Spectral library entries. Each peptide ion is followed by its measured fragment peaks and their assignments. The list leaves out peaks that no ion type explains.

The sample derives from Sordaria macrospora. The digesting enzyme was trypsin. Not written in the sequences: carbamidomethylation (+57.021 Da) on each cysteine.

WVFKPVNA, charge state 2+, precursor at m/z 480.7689
(70.07, 170) <imm P>
(72.08, 99) <imm V>
(84.08, 65) <imm K-NH3>
(87.06, 46) <imm N>
(90.06, 62) <y1+>
(120.08, 30) <imm F>
(159.09, 604) <imm W>
(169.13, 112) <PV-CO internal>
(186.09, 20) <y2-H2O+>
(187.07, 96) <y2-NH3+>
(197.13, 147) <PV internal>
(204.10, 318) <y2+>
(258.16, 1000) <a2+>
(276.17, 115) <FK internal>
(286.15, 190) <b2+>
(303.17, 22) <y3+>
(311.17, 140) <PVN internal>
(325.22, 36) <KPV internal>
(382.21, 38) <y4-H2O+>
(383.19, 85) <y4-NH3+>
(400.22, 917) <y4+>
(433.22, 19) <b3+>
(472.25, 19) <parent-NH3++>
(511.29, 43) <y5-NH3+>
(528.31, 130) <y5+>
(544.29, 61) <b4-NH3+>
(641.34, 63) <b5-NH3+>
(658.35, 28) <y6-NH3+>
(675.38, 386) <y6+>
(740.41, 42) <b6-NH3+>
(774.45, 149) <y7+>
P(correct): 0.99

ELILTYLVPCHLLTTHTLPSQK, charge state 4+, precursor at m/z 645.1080
(197.13, 97) <VP internal>
(199.18, 118) <LI-CO internal>
(213.16, 30) <LV internal>
(215.14, 531) <a2+>
(225.12, 57) <b2-H2O+>
(227.18, 69) <LI internal>
(230.10, 23) <PC-CO internal>
(237.12, 279) <TY-CO internal>
(243.13, 361) <b2+>
(249.16, 151) <YL-CO internal>
(258.09, 50) <PC internal>
(265.12, 294) <TY internal>
(277.15, 201) <YL internal>
(310.21, 100) <LVP internal>
(338.21, 137) <b3-H2O+>
(356.22, 86) <b3+>
(360.19, 124) <LTY-H2O internal>
(378.20, 270) <LTY internal>
(395.15, 61) <PCH internal>
(441.25, 53) <y4-H2O+>
(459.26, 500) <y4+>
(491.29, 38) <ILTY internal>
(552.34, 40) <b5-H2O+>
(572.34, 105) <y5+>
(621.32, 84) <PCHLL internal>
(673.39, 106) <y6+>
(688.39, 71) <y12++>
(715.39, 22) <b6-H2O+>
(722.36, 36) <PCHLLT internal>
(808.42, 35) <y14-NH3++>
(810.45, 106) <y7+>
(911.49, 67) <y8+>
(1012.54, 179) <y9+>
(1125.62, 225) <y10+>
(1238.71, 97) <y11+>
(1375.76, 52) <y12+>
(1535.81, 56) <y13+>
(1614.83, 143) <y14-H2O+>
(1632.85, 1000) <y14+>
(1731.92, 238) <y15+>
P(correct): 0.99

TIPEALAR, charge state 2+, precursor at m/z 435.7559
(70.06, 185) <imm P>
(74.06, 61) <a1+>
(84.04, 44) <imm E-H2O>
(86.10, 376) <imm L/I>
(102.06, 36) <imm E>
(157.13, 22) <AL-CO internal>
(175.12, 123) <y1+>
(185.13, 26) <AL internal>
(187.14, 1000) <a2+>
(199.11, 181) <PE-CO internal>
(215.14, 155) <b2+>
(227.10, 157) <PE internal>
(229.13, 17) <y2-NH3+>
(246.16, 36) <y2+>
(298.14, 55) <PEA internal>
(319.68, 32) <y6-H2O++>
(328.69, 899) <y6++>
(359.24, 61) <y3+>
(430.28, 459) <y4+>
(541.30, 16) <y5-H2O+>
(559.32, 308) <y5+>
(656.37, 646) <y6+>
P(correct): 0.99

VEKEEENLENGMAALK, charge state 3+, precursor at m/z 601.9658
(129.10, 386) <y1-H2O+>
(130.09, 100) <y1-NH3+>
(147.11, 232) <y1+>
(201.12, 322) <a2+>
(229.12, 181) <b2+>
(240.13, 52) <EK-H2O internal>
(243.13, 47) <LE internal>
(244.09, 132) <EN internal>
(258.14, 55) <EK internal>
(260.20, 212) <y2+>
(331.23, 205) <y3+>
(402.27, 212) <y4+>
(429.70, 51) <b7++>
(486.25, 70) <b4+>
(590.33, 402) <y6+>
(687.35, 134) <y7-NH3+>
(704.38, 1000) <y7+>
(726.32, 163) <b6-H2O+>
(744.34, 78) <b6+>
(815.40, 197) <y8-H2O+>
(816.39, 186) <y8-NH3+>
(833.42, 593) <y8+>
(841.36, 93) <b7-NH3+>
(844.39, 67) <y15-NH3++>
(858.38, 418) <b7+>
(946.51, 80) <y9+>
(971.45, 97) <b8+>
P(correct): 0.99

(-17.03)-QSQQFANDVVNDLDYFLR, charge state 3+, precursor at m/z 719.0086
(175.12, 225) <y1+>
(257.13, 126) <QQ internal>
(301.11, 193) <AND internal>
(309.12, 631) <b3-H2O+>
(327.13, 129) <b3+>
(329.14, 164) <NDV internal>
(344.16, 184) <SQQ internal>
(455.19, 683) <b4+>
(598.33, 720) <y4+>
(602.26, 534) <b5+>
(673.29, 131) <b6+>
(713.36, 1000) <y5+>
(826.44, 391) <y6+>
(902.36, 219) <b8+>
(941.46, 183) <y7+>
(1038.50, 130) <y8-NH3+>
(1055.52, 771) <y8+>
(1154.58, 742) <y9+>
P(correct): 0.99

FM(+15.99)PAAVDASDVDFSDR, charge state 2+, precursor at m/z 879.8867
(141.10, 60) <PA-CO internal>
(169.10, 113) <PA internal>
(175.12, 85) <y1+>
(231.11, 23) <b2-CH4SO+>
(240.13, 205) <PAA internal>
(245.09, 15) <M(+15.99)P internal>
(295.11, 221) <b2+>
(339.20, 72) <PAAV internal>
(377.18, 24) <y3+>
(454.23, 82) <PAAVD internal>
(463.20, 48) <b4+>
(470.24, 42) <b5-CH4SO+>
(524.25, 190) <y4+>
(525.26, 16) <PAAVDA internal>
(534.24, 42) <b5+>
(569.30, 29) <b6-CH4SO+>
(633.31, 16) <b6+>
(639.27, 52) <y5+>
(732.83, 172) <y14++>
(738.34, 146) <y6+>
(853.37, 64) <y7+>
(940.40, 181) <y8+>
(1011.44, 313) <y9+>
(1108.44, 26) <y10-H2O+>
(1126.46, 565) <y10+>
(1225.53, 345) <y11+>
(1296.57, 297) <y12+>
(1367.61, 117) <y13+>
(1464.65, 1000) <y14+>
P(correct): 0.99